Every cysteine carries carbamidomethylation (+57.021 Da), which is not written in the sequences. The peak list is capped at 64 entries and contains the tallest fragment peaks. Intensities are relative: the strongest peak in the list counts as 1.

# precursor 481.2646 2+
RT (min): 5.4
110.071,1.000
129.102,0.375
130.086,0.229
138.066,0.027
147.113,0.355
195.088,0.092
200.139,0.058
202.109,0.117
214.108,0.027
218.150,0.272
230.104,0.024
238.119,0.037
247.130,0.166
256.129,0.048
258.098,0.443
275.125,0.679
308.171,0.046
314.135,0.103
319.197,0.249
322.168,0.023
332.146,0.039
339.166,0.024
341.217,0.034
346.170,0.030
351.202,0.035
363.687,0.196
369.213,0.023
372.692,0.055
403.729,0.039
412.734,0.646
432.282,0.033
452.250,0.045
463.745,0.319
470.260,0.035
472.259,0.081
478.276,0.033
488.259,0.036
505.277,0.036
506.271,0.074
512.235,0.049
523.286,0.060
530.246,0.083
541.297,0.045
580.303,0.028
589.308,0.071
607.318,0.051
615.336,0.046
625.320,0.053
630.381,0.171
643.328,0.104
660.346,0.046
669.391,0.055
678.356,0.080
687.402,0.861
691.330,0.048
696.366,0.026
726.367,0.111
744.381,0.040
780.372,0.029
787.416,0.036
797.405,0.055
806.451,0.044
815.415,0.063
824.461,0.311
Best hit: HHGPTITAK
How sure: confident, 99%
Modified residues: none
Molecular formula: C42H68N14O12
Calculated monoisotopic mass: 960.5141 Da
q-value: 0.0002
Protein: Protein AMBP (AMBP, P02760)
Observed mass: 960.515 Da
Fragment ions:
- 110.071: imm. H
- 129.102: y1-H2O+
- 130.086: y1-NH3+
- 147.113: y1+
- 195.088: internal-HG
- 200.139: y2-H2O+
- 218.150: y2+
- 238.119: internal-GPT-H2O
- 247.130: a2+
- 256.129: internal-GPT
- 275.125: b2+
- 314.135: b3-H2O+
- 319.197: y3+
- 322.168: b6++
- 332.146: b3+
- 363.687: b7-H2O++
- 369.213: internal-GPTI
- 372.692: b7++
- 403.729: y8-H2O++
- 412.734: y8++
- 432.282: y4+
- 472.259: precursor-H2O++
- 512.235: b5-H2O+
- 530.246: b5+
- 615.336: a6+
- 625.320: b6-H2O+
- 630.381: y6+
- 643.328: b6+
- 669.391: y7-H2O+
- 687.402: y7+
- 726.367: b7-H2O+
- 744.381: b7+
- 787.416: a8+
- 797.405: b8-H2O+
- 806.451: y8-H2O+
- 815.415: b8+
- 824.461: y8+

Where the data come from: In terms of species, the sample is from Homo sapiens. Recorded for this sample: material: right atrium biopsy; clinical group: mitral valve regurgitation; fraction: 7. Digestion: trypsin. Instrument = Q Exactive; fragmentation = HCD.